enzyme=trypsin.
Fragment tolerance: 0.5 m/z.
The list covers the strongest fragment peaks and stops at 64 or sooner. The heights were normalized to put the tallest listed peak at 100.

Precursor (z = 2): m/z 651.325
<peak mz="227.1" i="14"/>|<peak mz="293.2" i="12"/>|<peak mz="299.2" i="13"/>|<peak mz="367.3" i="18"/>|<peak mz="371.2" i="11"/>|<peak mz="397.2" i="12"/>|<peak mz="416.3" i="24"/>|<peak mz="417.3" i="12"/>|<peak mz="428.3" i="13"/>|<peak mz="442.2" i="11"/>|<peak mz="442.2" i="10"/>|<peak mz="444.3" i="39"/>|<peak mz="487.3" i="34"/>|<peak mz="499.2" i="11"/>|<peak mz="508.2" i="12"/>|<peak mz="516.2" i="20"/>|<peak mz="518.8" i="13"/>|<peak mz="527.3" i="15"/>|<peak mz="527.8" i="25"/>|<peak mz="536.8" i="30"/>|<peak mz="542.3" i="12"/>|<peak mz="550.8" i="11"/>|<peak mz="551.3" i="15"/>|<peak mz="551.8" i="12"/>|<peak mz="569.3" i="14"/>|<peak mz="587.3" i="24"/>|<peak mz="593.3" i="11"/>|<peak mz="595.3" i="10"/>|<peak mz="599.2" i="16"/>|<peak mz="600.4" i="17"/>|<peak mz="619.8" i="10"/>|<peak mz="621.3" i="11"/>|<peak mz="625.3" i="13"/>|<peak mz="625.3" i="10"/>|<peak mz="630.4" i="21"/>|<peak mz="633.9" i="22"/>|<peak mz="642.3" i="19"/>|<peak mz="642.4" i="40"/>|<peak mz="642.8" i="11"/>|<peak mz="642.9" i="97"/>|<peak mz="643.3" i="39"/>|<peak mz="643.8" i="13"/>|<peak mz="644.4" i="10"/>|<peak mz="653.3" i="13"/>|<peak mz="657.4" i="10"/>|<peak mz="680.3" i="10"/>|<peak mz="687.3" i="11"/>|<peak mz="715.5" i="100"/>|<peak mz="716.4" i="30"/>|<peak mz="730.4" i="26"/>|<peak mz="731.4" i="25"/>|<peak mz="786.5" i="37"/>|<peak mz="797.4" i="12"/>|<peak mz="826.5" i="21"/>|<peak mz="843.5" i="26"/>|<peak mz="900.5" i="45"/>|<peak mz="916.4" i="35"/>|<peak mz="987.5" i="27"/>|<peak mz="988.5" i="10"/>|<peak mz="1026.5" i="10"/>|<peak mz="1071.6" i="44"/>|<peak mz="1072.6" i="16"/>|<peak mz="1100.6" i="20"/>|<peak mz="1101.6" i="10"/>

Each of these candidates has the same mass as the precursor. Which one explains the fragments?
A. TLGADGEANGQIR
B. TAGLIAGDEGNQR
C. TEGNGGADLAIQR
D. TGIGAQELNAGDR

Candidate C.

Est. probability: 99%
Assigned peaks: 416.3 y3 | 487.3 y4 | 600.4 y5 | 715.5 y6 | 786.5 y7 | 843.5 y8 | 900.5 y9 | 1071.6 y11 | 516.2 b6 | 587.3 b7 | 826.5 y8-NH3 | 442.2 b5-NH3 | 499.2 b6-NH3 | 569.3 b7-H2O | 797.4 b9-H2O | 642.4 precursor-H2O^2 | 716.4 y6 isotope | 1072.6 y11 isotope